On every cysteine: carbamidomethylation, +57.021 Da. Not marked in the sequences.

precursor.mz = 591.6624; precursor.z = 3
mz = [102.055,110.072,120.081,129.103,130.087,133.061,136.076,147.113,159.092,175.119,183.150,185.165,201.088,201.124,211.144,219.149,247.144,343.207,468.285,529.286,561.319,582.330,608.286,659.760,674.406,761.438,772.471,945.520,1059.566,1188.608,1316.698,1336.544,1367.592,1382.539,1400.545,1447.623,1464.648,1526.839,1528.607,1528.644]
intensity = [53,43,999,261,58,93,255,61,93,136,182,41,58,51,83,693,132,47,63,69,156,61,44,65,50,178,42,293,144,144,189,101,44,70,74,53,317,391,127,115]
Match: FVPLKENPSSICLLR
ID confidence: very strong, 99%
PTMs: only the fixed ones; Share of listed intensity explained: 65%; Cleavages seen: 9 of 14; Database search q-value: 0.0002; Organism: Trypanosoma brucei; Observed mass: 1771.965 Da; Residues the ladder does not order: F1-V2, P3-L4, P8-S9, C12-L14
Ions assigned:
immonium F: 120.081
a2: 219.149
y13: 1526.839
y8: 945.520
y11: 1316.698
internal PL-CO: 183.150
y6: 761.438
y4: 561.319
y9: 1059.566
y10: 1188.608
y1: 175.119
b2: 247.144
internal PL: 211.144
internal PLKE: 468.285
internal PLKEN: 582.330
immonium E: 102.055
internal SI: 201.124
y5: 674.406

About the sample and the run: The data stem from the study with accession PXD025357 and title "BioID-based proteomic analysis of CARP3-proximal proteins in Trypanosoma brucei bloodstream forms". organism=Trypanosoma brucei. The digest was prepared with trypsin. Which instrument? Q Exactive. These are deconvoluted peaks, so an ion of higher charge, the precursor included, can appear at its 1+ m/z.